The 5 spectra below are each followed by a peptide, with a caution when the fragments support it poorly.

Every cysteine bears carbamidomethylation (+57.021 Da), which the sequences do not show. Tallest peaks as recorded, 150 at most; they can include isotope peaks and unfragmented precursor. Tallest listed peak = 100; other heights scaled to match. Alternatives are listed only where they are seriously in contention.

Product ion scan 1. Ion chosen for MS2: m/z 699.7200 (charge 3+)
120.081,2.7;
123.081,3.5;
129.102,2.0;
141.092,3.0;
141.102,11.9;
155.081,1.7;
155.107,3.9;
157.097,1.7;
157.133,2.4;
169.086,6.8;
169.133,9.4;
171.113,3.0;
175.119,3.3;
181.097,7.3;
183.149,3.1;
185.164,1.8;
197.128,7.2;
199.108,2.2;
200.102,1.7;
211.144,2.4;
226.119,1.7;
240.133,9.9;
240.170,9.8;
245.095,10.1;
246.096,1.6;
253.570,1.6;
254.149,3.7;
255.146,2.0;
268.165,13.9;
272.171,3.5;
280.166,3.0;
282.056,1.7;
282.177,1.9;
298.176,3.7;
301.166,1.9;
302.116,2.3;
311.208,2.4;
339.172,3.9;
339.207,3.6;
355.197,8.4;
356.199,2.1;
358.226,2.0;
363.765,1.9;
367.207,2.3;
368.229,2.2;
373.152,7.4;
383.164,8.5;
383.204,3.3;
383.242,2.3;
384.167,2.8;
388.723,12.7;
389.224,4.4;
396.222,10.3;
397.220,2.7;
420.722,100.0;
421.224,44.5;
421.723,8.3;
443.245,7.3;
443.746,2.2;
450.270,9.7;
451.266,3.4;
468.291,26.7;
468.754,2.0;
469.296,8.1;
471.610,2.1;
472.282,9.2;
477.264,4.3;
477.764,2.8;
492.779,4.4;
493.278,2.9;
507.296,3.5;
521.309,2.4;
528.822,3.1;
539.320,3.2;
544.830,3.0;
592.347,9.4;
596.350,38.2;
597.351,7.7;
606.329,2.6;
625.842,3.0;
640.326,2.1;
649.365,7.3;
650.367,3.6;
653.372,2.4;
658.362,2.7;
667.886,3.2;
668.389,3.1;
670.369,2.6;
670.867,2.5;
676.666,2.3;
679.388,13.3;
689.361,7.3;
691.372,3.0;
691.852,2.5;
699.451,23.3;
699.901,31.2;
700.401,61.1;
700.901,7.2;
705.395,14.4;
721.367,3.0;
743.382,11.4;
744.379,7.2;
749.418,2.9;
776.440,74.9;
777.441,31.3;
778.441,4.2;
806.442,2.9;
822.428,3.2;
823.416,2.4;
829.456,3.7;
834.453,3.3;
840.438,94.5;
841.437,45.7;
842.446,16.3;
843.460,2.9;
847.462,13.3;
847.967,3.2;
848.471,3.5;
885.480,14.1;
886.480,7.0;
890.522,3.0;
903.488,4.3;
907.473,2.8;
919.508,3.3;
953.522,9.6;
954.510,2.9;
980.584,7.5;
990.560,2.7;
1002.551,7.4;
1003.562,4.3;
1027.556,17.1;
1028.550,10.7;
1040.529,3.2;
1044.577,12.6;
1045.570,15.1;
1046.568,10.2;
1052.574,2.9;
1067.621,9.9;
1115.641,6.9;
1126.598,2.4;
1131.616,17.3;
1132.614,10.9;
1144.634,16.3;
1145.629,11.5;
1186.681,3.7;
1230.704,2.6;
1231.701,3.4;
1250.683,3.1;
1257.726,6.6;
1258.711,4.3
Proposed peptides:
1) AAPVGPVGPTPTVLPM[+15.9949]GAPVPR: very high, 99%
Fragment annotation: 175.119 is y1; 272.171 is y2; 468.291 is y4; 539.320 is y5; 596.350 is y6; 743.382 is y7; 840.438 is y8; 420.722 is y8 2+; 953.522 is y9; 477.264 is y9 2+; 1052.574 is y10; 1250.683 is y12; 625.842 is y12 2+; 240.133 is b3; 339.207 is b4; 396.222 is b5; 592.347 is b7; 649.365 is b8; 847.462 is b10; 1045.570 is b12; 1144.634 is b13; 1257.726 is b14; 255.146 is y2-NH3; 451.266 is y4-NH3; 679.388 is y7-CH4SO; 776.440 is y8-CH4SO; 823.416 is y8-NH3; 388.723 is y8-CH4SO 2+; 468.754 is y9-NH3 2+; 829.456 is b10-H2O; 1027.556 is b12-H2O; 311.208 is a4; 368.229 is a5; 129.102 is VG-CO internal; 155.081 is GP internal; 157.097 is VG internal; 169.133 is PV-CO internal; 171.113 is PT-CO internal; 181.097 is PT-H2O internal; 183.149 is LP-CO internal; 197.128 is PV internal; 199.108 is PT internal; 211.144 is LP internal; 226.119 is GAP internal; 245.095 is PM[+15.9949] internal; 254.149 is PVG internal; 268.165 is APV internal; 280.166 is PTV-H2O internal; 298.176 is PTV internal; 302.116 is PM[+15.9949]G internal; 355.197 is VGPT internal; 373.152 is PM[+15.9949]GA internal; 450.270 is PVGPV internal; 246.096 is PM[+15.9949] internal isotope; 356.199 is VGPT internal isotope; 389.224 is y8-CH4SO 2+ isotope; 421.224 is y8 2+ isotope; 421.723 is y8 2+ 2nd isotope; 469.296 is y4 isotope; 477.764 is y9 2+ isotope; 597.351 is y6 isotope; 650.367 is b8 isotope; 744.379 is y7 isotope; 777.441 is y8-CH4SO isotope; 778.441 is y8-CH4SO 2nd isotope; 841.437 is y8 isotope; 842.446 is y8 2nd isotope; 848.471 is b10 isotope; 1046.568 is b12 isotope; 1145.629 is b13 isotope

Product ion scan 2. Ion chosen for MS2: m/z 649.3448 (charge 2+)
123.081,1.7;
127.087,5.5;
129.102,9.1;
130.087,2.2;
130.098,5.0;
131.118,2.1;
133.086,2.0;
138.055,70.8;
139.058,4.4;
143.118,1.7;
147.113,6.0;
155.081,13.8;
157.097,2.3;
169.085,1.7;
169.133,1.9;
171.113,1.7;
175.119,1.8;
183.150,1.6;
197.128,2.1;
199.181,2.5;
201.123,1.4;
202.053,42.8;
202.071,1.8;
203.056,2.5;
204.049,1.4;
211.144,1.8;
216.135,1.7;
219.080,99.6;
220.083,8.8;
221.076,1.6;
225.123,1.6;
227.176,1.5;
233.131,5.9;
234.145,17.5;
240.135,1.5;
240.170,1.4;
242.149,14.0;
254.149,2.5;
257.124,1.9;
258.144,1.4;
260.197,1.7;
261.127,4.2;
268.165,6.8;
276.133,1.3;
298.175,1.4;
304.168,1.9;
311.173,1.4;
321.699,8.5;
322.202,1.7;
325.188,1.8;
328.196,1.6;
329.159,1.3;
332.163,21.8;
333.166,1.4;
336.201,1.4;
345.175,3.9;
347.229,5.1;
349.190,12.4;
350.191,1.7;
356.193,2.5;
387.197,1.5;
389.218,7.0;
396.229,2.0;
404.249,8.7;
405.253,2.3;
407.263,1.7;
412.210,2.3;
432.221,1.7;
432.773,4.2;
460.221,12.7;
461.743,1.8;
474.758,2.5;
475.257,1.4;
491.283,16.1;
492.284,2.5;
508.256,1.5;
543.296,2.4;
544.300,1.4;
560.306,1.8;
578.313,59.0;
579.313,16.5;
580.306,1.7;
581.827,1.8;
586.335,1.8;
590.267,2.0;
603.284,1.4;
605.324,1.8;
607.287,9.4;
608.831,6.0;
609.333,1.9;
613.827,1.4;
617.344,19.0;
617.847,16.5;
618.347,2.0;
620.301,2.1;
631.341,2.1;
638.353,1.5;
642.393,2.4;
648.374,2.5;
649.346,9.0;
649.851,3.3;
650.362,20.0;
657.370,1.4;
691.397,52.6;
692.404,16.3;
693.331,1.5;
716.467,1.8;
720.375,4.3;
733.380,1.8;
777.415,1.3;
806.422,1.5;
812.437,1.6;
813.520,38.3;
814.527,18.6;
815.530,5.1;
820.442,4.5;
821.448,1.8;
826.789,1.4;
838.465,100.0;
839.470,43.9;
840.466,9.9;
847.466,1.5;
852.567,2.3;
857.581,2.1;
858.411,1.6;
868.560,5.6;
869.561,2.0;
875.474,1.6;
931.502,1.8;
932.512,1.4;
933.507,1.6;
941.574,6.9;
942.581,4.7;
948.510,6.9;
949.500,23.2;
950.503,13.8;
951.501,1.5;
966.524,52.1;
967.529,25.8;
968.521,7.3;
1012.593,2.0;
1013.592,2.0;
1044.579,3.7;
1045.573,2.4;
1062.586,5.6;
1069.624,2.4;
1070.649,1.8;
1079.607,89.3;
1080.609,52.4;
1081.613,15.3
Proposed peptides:
1) AM[+15.9949]LQFISSGLSK: very high, 99%
Fragment annotation: 147.113 is y1; 234.145 is y2; 347.229 is y3; 404.249 is y4; 491.283 is y5; 578.313 is y6; 691.397 is y7; 838.465 is y8; 966.524 is y9; 1079.607 is y10; 613.827 is y11 2+; 219.080 is b2; 332.163 is b3; 460.221 is b4; 607.287 is b5; 720.375 is b6; 129.102 is y1-H2O; 130.087 is y1-NH3; 216.135 is y2-H2O; 560.306 is y6-H2O; 948.510 is y9-H2O; 949.500 is y9-NH3; 474.758 is y9-H2O 2+; 1062.586 is y10-NH3; 581.827 is y11-CH4SO 2+; 155.081 is b2-CH4SO; 268.165 is b3-CH4SO; 590.267 is b5-NH3; 304.168 is a3; 617.344 is parent-CH4SO 2+; 649.346 is parent 2+; 143.118 is GL-CO internal; 171.113 is GL internal; 201.123 is IS internal; 233.131 is M[+15.9949]L-CO internal; 240.135 is SGL-H2O internal; 242.149 is LQ internal; 258.144 is SGL internal; 261.127 is M[+15.9949]L internal; 276.133 is QF internal; 345.175 is ISSG internal; 389.218 is LQF internal; 220.083 is b2 isotope; 333.166 is b3 isotope; 405.253 is y4 isotope; 475.257 is y9-H2O 2+ isotope; 492.284 is y5 isotope; 579.313 is y6 isotope; 617.847 is parent-CH4SO 2+ isotope; 618.347 is parent-CH4SO 2+ 2nd isotope; 649.851 is parent 2+ isotope; 692.404 is y7 isotope; 839.470 is y8 isotope; 840.466 is y8 2nd isotope; 950.503 is y9-NH3 isotope; 951.501 is y9-NH3 2nd isotope; 967.529 is y9 isotope; 1080.609 is y10 isotope; 1081.613 is y10 2nd isotope

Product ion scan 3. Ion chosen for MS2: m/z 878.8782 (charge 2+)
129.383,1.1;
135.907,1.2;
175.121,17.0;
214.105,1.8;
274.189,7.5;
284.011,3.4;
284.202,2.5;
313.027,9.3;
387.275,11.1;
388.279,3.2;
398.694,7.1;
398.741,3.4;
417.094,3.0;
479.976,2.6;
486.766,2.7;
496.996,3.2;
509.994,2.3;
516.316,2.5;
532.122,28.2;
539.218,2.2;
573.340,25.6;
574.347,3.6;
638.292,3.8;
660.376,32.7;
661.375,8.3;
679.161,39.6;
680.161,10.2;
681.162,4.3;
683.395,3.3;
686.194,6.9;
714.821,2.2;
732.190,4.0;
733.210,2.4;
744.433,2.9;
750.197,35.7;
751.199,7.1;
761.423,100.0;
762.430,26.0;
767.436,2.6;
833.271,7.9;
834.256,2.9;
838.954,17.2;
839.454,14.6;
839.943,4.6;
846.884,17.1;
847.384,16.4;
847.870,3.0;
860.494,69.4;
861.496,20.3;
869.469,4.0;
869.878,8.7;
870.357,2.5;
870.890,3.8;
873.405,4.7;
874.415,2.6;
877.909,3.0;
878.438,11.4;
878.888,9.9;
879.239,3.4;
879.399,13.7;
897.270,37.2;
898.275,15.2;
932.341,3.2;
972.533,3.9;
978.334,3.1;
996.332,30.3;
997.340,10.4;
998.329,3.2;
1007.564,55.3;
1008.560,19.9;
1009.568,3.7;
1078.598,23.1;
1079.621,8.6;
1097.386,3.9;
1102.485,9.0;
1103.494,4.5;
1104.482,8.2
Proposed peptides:
1) [+43.0058]-NDCN[+0.9840]MAFVTSGELVR: low, 55%
2) [+43.0058]-N[+0.9840]DCNMAFVTSGELVR: very low, 20%
3) [+43.0058]-NDCNMAFVTSGELVR via the M+1 peak: very low, 15%
Fragment annotation, taking the likeliest candidate: 175.121 is y1; 274.189 is y2; 387.275 is y3; 516.316 is y4; 573.340 is y5; 660.376 is y6; 761.423 is y7; 860.494 is y8; 1007.564 is y9; 1078.598 is y10; 869.878 is parent-H2O 2+; 878.888 is parent 2+; 388.279 is y3 isotope; 574.347 is y5 isotope; 661.375 is y6 isotope; 762.430 is y7 isotope; 861.496 is y8 isotope; 1008.560 is y9 isotope; 1009.568 is y9 2nd isotope

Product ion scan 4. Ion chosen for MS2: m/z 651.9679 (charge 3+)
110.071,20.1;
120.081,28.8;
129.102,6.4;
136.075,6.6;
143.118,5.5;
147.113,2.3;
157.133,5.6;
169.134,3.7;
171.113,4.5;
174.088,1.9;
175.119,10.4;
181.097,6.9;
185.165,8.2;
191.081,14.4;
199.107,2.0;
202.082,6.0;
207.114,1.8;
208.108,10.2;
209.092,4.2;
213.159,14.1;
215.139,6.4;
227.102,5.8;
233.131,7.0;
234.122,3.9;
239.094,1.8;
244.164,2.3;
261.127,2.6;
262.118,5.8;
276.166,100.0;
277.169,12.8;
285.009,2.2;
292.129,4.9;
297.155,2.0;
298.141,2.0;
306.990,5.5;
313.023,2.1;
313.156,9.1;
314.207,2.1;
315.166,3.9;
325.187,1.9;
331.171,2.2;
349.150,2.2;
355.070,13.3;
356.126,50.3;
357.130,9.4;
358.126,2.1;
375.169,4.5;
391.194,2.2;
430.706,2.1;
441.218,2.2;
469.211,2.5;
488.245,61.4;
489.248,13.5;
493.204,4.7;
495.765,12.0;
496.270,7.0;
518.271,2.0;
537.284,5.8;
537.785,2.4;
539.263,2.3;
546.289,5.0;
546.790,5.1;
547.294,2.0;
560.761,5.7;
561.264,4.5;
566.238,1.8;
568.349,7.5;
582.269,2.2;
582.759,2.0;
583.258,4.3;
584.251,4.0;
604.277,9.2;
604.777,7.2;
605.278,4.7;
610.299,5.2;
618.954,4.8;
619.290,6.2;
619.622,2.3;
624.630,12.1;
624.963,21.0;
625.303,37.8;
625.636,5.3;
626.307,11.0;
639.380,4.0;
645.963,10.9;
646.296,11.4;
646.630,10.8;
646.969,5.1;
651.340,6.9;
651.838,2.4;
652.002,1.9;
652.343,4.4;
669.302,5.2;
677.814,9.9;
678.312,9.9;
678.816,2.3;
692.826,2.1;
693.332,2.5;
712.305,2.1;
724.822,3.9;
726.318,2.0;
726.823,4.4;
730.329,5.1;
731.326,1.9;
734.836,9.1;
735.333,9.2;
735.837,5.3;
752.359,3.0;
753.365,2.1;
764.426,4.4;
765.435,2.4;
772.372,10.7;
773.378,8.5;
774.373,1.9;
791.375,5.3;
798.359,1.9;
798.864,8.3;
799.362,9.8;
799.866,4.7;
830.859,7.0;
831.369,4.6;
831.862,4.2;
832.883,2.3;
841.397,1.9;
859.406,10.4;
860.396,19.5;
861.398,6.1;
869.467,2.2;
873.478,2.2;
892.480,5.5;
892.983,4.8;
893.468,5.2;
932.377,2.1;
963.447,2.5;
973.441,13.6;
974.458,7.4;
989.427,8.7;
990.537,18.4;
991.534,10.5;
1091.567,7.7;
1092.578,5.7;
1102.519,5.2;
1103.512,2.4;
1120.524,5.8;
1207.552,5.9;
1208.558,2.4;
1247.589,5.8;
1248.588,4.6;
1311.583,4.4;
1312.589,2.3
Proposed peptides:
1) QPM[+15.9949]LNFSFNSFHPDTR: very high, 99%
Fragment annotation: 175.119 is y1; 276.166 is y2; 391.194 is y3; 488.245 is y4; 625.303 is y5; 313.156 is y5 2+; 772.372 is y6; 859.406 is y7; 973.441 is y8; 1120.524 is y9; 560.761 is y9 2+; 1207.552 is y10; 604.277 is y10 2+; 677.814 is y11 2+; 734.836 is y12 2+; 791.375 is y13 2+; 841.397 is y7-H2O; 1102.519 is y9-H2O; 669.302 is y11-NH3 2+; 726.318 is y12-NH3 2+; 208.108 is b2-H2O; 209.092 is b2-NH3; 356.126 is b3-NH3; 469.211 is b4-NH3; 582.269 is b5-H2O; 583.258 is b5-NH3; 730.329 is b6-NH3; 963.447 is b8-H2O; 1311.583 is b11-H2O; 724.822 is b12-H2O 2+; 830.859 is b14-H2O 2+; 645.963 is parent-H2O 3+; 174.088 is NS-CO internal; 202.082 is NS internal; 233.131 is M[+15.9949]L-CO internal; 234.122 is NF-CO internal; 261.127 is M[+15.9949]L internal; 262.118 is NF internal; 349.150 is NFS internal; 375.169 is M[+15.9949]LN internal; 619.290 is PM[+15.9949]LNF internal; 110.071 is imm. H; 120.081 is imm. F; 277.169 is y2 isotope; 357.130 is b3-NH3 isotope; 489.248 is y4 isotope; 561.264 is y9 2+ isotope; 604.777 is y10 2+ isotope; 605.278 is y10 2+ 2nd isotope; 626.307 is y5 isotope; 646.296 is parent-H2O 3+ isotope; 646.630 is parent-H2O 3+ 2nd isotope; 646.969 is parent-H2O 3+ 3rd isotope; 678.312 is y11 2+ isotope; 678.816 is y11 2+ 2nd isotope; 731.326 is b6-NH3 isotope; 735.333 is y12 2+ isotope; 735.837 is y12 2+ 2nd isotope; 773.378 is y6 isotope; 1208.558 is y10 isotope; 1312.589 is b11-H2O isotope

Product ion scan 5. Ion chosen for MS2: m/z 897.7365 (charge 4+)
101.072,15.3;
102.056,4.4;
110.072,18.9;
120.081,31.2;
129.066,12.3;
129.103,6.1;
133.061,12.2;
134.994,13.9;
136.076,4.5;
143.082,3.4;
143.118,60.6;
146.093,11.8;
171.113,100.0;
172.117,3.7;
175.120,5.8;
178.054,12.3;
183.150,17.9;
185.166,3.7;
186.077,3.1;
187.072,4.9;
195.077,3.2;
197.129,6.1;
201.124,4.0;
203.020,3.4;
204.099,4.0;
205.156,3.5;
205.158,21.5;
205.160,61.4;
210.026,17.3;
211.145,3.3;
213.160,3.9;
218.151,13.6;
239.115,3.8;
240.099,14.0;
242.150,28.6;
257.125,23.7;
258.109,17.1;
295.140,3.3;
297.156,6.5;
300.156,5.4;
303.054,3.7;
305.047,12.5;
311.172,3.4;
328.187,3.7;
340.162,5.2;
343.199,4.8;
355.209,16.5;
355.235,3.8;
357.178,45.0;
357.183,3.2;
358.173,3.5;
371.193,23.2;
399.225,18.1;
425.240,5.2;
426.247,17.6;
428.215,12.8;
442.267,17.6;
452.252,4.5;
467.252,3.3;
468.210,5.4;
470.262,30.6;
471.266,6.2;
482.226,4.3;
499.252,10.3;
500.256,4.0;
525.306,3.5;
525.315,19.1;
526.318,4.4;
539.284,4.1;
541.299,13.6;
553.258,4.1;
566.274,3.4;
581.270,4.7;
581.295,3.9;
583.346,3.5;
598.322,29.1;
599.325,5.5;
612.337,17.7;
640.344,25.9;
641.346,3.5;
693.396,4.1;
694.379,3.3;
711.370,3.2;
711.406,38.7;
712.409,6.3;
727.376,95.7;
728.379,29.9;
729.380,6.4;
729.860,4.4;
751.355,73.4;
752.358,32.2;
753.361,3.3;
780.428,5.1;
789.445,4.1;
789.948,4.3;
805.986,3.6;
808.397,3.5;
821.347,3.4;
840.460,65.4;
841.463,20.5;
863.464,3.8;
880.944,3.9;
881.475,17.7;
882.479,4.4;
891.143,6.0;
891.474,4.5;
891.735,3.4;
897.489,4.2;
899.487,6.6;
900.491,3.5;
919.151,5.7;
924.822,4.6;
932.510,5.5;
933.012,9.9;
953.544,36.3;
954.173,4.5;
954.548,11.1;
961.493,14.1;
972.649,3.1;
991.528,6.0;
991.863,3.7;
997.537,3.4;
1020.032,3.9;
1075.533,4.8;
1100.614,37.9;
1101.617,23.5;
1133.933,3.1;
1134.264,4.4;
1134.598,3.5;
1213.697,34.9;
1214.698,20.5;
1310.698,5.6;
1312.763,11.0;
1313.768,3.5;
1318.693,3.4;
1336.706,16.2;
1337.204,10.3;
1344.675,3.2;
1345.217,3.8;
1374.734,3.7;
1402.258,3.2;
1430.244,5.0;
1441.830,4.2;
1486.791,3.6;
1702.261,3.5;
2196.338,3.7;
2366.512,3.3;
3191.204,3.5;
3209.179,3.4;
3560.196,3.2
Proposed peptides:
1) [+43.0058]-STLKVAADLQLSTPQKASQHQVLFLLSDVAHAK: high, 85%
2) STLK[+43.0058]VAADLQLSTPQKASQHQVLFLLSDVAHAK: very low, 5%
Fragment annotation, taking the likeliest candidate: 218.151 is y2; 355.209 is y3; 426.247 is y4; 525.315 is y5; 640.344 is y6; 727.376 is y7; 840.460 is y8; 953.544 is y9; 1100.614 is y10; 1213.697 is y11; 1312.763 is y12; 789.445 is y14 2+; 932.510 is y17 2+; 129.103 is y1-H2O; 201.124 is y2-NH3; 933.012 is b18-H2O 2+; 997.537 is b19-NH3 2+; 204.099 is a2; 242.150 is VAA internal; 258.109 is AAD internal; 300.156 is ADL internal; 355.235 is LQL internal; 357.178 is DLQ internal; 371.193 is AADL internal; 399.225 is LSTP internal; 428.215 is ADLQ internal; 442.267 is LQLS internal; 470.262 is DLQL internal; 101.072 is imm. Q; 110.072 is imm. H; 120.081 is imm. F; 471.266 is DLQL internal isotope; 526.318 is y5 isotope; 641.346 is y6 isotope; 728.379 is y7 isotope; 729.380 is y7 2nd isotope; 789.948 is y14 2+ isotope; 841.463 is y8 isotope; 954.548 is y9 isotope; 1101.617 is y10 isotope; 1214.698 is y11 isotope; 1313.768 is y12 isotope

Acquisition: This one is from Homo sapiens. Fragmentation mode: HCD.